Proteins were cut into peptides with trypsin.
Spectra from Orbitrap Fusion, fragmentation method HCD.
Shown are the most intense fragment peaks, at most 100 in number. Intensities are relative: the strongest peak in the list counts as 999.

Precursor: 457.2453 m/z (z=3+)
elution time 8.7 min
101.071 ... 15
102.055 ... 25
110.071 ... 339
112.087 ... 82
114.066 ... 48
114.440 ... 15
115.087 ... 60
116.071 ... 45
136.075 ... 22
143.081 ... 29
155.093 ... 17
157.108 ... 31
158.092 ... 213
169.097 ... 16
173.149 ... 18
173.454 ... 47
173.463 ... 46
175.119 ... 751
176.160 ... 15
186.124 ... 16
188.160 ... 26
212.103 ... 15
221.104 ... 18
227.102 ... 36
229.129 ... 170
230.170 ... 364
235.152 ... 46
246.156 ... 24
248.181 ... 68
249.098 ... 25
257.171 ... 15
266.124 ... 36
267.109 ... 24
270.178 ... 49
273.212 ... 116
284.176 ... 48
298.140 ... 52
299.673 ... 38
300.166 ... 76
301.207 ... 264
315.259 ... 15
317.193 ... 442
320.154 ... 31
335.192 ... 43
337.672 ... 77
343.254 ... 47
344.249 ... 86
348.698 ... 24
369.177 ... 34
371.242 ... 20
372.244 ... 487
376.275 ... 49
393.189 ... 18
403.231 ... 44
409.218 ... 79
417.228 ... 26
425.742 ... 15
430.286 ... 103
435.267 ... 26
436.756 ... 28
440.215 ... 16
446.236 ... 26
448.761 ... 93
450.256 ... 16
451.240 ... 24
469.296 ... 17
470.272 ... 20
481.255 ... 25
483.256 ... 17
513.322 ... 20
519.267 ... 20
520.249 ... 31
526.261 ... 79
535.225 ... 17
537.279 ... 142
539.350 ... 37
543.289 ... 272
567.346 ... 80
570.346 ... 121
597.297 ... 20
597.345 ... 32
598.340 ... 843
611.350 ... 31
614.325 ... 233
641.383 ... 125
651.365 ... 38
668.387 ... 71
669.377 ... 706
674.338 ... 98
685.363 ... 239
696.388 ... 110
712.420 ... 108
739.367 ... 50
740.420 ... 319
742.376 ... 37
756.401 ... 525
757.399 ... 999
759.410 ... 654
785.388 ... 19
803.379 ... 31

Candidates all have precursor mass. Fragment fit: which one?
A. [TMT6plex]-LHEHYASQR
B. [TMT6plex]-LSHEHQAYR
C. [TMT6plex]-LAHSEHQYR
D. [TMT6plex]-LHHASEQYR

Answer: B, [TMT6plex]-LSHEHQAYR.

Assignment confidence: 98%
Identified fragments: 101.071: imm. Q | 102.055: imm. E | 110.071: imm. H | 112.087: imm. R-NH3 | 136.075: imm. Y | 157.108: y1-H2O | 158.092: y1-NH3 | 175.119: y1 | 230.170: tag ion | 284.176: b3²⁺ | 315.259: a1 | 337.672: y5²⁺ | 343.254: b1 | 348.698: b4²⁺ | 393.189: y6-H2O²⁺ | 409.218: y3 | 417.228: b5²⁺ | 430.286: b2 | 451.240: precursor-H2O³⁺ | 481.255: b6²⁺ | 519.267: y4-H2O | 520.249: y4-NH3 | 537.279: y4 | 539.350: a3 | 567.346: b3 | 674.338: y5 | 685.363: precursor²⁺ | 696.388: b4 | 803.379: y6